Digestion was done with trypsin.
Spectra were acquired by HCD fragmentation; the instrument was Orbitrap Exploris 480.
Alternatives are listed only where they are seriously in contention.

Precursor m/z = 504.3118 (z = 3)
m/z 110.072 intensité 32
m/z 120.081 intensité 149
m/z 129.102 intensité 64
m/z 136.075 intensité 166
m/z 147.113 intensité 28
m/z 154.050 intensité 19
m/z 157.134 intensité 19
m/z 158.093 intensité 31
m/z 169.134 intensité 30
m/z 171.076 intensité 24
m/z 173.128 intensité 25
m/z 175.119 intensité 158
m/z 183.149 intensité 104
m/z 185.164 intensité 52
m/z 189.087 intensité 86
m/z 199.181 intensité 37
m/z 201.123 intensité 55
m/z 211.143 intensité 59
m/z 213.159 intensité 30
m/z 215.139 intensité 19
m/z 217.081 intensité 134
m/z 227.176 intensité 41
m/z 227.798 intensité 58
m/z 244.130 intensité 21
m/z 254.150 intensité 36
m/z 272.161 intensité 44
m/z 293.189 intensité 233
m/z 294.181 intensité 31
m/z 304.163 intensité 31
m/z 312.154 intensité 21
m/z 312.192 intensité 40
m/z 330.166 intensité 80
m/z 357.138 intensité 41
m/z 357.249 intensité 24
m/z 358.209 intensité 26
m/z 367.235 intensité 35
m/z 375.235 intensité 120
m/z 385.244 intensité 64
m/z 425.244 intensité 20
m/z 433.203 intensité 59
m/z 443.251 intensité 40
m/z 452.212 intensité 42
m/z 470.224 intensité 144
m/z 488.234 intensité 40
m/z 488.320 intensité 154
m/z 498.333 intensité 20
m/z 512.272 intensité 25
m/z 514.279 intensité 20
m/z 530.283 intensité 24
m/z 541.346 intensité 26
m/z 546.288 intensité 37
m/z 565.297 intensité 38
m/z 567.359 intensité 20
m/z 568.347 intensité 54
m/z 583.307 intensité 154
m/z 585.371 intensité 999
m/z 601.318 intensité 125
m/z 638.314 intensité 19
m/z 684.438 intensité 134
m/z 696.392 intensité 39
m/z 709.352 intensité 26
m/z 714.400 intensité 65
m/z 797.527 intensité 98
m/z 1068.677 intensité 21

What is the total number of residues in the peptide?
14 residues.

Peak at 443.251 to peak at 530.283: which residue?
The spacing of 87.032 matches serine (S), whose residue mass is 87.032.

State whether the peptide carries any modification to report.
Negative.

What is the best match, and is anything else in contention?
SEILSAILVPLTVR (prob. 99%)

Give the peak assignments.
m/z 175.12: y1
m/z 375.24: y3
m/z 488.32: y4
m/z 585.37: y5
m/z 293.19: y5²⁺
m/z 684.44: y6
m/z 797.53: y7
m/z 1068.68: y10
m/z 217.08: b2
m/z 330.17: b3
m/z 443.25: b4
m/z 530.28: b5
m/z 601.32: b6
m/z 714.40: b7
m/z 158.09: y1-NH3
m/z 358.21: y3-NH3
m/z 567.36: y5-H2O
m/z 568.35: y5-NH3
m/z 312.15: b3-H2O
m/z 512.27: b5-H2O
m/z 583.31: b6-H2O
m/z 696.39: b7-H2O
m/z 189.09: a2
m/z 173.13: LS-CO internal
m/z 183.15: PL-CO internal
m/z 185.16: LV-CO internal
m/z 199.18: IL-CO internal
m/z 201.12: LS internal
m/z 211.14: PL internal
m/z 213.16: LV internal
m/z 215.14: LT internal
m/z 227.18: IL internal
m/z 254.15: LSA-H2O internal
m/z 272.16: LSA internal
m/z 294.18: PLT-H2O internal
m/z 312.19: PLT internal
m/z 385.24: ILSA internal

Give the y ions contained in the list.
y1, y3, y4, y5, y6, y7 and y10.

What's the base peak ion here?
At m/z 585.371 the ion is y5, which denotes the last 5 residues (PLTVR), charge 1+.

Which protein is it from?
Alpha-ketoglutarate-dependent dioxygenase FTO (Fto, Q8BGW1), residues 429 to 442.